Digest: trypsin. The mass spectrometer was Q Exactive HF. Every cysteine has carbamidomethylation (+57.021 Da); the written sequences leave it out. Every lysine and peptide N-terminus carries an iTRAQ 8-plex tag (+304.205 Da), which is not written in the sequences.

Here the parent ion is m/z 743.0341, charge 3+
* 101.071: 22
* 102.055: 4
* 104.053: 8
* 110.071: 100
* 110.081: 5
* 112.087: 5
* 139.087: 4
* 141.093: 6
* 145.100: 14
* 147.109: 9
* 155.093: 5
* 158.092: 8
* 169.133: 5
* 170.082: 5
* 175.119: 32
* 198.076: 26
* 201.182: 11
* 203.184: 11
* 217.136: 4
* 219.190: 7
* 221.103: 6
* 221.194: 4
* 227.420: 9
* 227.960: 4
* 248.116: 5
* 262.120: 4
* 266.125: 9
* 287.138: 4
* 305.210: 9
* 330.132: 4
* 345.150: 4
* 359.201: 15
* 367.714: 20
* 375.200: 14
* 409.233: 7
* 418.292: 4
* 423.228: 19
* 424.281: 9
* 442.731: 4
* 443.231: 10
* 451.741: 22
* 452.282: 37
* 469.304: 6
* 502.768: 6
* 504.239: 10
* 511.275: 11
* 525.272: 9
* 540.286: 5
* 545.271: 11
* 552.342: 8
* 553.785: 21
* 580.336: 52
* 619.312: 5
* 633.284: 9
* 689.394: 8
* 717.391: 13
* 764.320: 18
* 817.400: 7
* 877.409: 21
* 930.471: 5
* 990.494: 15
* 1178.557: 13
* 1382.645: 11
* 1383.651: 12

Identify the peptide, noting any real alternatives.
FQHQGFGMLLMEEAER
Posterior probability: 0.99

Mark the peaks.
175.119 -> y1, 375.200 -> y3, 504.239 -> y4, 633.284 -> y5, 764.320 -> y6, 877.409 -> y7, 990.494 -> y8, 1178.557 -> y10, 1382.645 -> y12, 452.282 -> b1, 580.336 -> b2, 717.391 -> b3, 359.201 -> b3++, 423.228 -> b4++, 451.741 -> b5++, 525.272 -> b6++, 553.785 -> b7++, 619.312 -> b8++, 158.092 -> y1-NH3, 287.138 -> y2-NH3, 442.731 -> b5-H2O++, 443.231 -> b5-NH3++, 545.271 -> b7-NH3++, 424.281 -> a1, 552.342 -> a2, 689.394 -> a3, 262.120 -> int GFG, 266.125 -> int QH, 330.132 -> int EEA, 101.071 -> immonium Q, 102.055 -> immonium E, 104.053 -> immonium M, 110.071 -> immonium H, 112.087 -> immonium R-NH3, 305.210 -> whole tag, 1383.651 -> y12 isotope

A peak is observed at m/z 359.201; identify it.
Ion: b3++. m/z: 359.201. Corresponds to the first 3 residues (FQH), charge 2+.

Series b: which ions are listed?
b1, b2, b3, b4, b5, b6, b7 and b8.

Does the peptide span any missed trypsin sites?
The peptide contains none.

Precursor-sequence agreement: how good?
Taking 743.0362 as the calculated m/z, the error equals -2.9 ppm.